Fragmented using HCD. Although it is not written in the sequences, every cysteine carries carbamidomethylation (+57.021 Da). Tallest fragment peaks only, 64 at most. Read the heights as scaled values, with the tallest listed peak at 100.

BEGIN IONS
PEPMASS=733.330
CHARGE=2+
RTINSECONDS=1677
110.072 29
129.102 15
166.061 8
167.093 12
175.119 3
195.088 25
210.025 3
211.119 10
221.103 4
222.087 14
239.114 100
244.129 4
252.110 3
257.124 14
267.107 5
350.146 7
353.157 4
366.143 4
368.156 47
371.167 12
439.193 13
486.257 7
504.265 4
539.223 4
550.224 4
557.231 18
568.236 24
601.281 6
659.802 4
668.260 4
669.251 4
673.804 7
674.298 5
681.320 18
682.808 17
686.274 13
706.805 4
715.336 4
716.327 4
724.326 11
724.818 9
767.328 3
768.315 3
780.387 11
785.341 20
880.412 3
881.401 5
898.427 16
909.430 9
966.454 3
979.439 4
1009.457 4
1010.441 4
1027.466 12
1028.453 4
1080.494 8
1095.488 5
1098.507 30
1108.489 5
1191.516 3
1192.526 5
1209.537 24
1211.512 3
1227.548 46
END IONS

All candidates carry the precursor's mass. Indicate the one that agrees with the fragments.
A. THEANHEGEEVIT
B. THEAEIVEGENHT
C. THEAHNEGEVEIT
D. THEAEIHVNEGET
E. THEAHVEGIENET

The answer is B.

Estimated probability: 99%
Marked peaks: 110.072 [imm(H)], 211.119 [a2], 221.103 [b2-H2O], 239.114 [b2], 252.110 [internal NH], 257.124 [y2], 267.107 [internal HE], 350.146 [b3-H2O], 353.157 [y3-H2O], 368.156 [b3], 371.167 [y3], 439.193 [b4], 539.223 [y5-H2O], 550.224 [b5-H2O], 557.231 [y5], 568.236 [b5], 668.260 [y6-H2O], 669.251 [y6-NH3], 673.804 [b12^2], 674.298 [y12-NH3^2], 681.320 [b6], 682.808 [y12^2], 686.274 [y6], 724.326 [precursor-H2O^2], 724.818 [precursor-NH3^2], 767.328 [y7-H2O], 768.315 [y7-NH3], 780.387 [b7], 785.341 [y7], 880.412 [y8-H2O], 881.401 [y8-NH3], 898.427 [y8], 909.430 [b8], 966.454 [b9], 1009.457 [y9-H2O], 1010.441 [y9-NH3], 1027.466 [y9], 1080.494 [y10-H2O], 1095.488 [b10], 1098.507 [y10], 1209.537 [b11], 1227.548 [y11]